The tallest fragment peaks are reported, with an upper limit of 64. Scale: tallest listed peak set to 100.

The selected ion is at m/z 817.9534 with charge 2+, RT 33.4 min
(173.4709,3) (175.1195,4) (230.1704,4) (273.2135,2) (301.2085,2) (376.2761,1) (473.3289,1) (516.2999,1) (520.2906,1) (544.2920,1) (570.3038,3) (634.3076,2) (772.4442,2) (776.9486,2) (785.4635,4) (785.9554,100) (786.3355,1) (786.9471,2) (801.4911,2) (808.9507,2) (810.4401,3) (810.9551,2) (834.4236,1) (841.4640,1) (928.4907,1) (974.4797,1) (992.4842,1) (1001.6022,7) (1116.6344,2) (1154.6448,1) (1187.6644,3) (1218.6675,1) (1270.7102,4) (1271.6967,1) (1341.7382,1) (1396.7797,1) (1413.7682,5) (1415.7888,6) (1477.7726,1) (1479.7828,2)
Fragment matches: y1 +R 175.12; y7 801.49; y9 +SL 1001.60; y10 +D 1116.63; y11 +A 1187.66; b1 +(+229.16)-A 301.21; b4 +M(+15.99)AD 634.31; b6 +SL 834.42; b8 +AS 992.48; b10 +LL 1218.67; y12-CH4SO 1270.71; b7-CH4SO 841.46; b8-CH4SO 928.49; b8-H2O 974.48; a1 273.21; precursor-CH4SO^2+ 785.96; precursor-H2O^2+ 808.95; tag ion 230.17
Peptide: (+229.16)-AM(+15.99)ADSLASLLLER
Posterior probability: 0.99
Monoisotopic mass: 1633.8912 Da; Mass error: +0.6 ppm; Share of listed intensity explained: 75%; Bonds covered: 8 of 12; Measured neutral mass: 1633.892 Da; Stretches of unproven order: S5-L6, A7-S8, L11-E12

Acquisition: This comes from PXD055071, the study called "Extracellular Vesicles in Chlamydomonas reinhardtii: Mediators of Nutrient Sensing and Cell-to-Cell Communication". Derived from Chlamydomonas reinhardtii. Cells grown in TAP or nitrogen-free TAP under continuous light at 25 °C; extracellular vesicles isolated from culture medium and proteins analysed by LC-MS/MS on an Orbitrap Fusion. Sample conditions: material: extracellular vesicles from culture medium. Enzyme: trypsin. Measured on Orbitrap Fusion (HCD).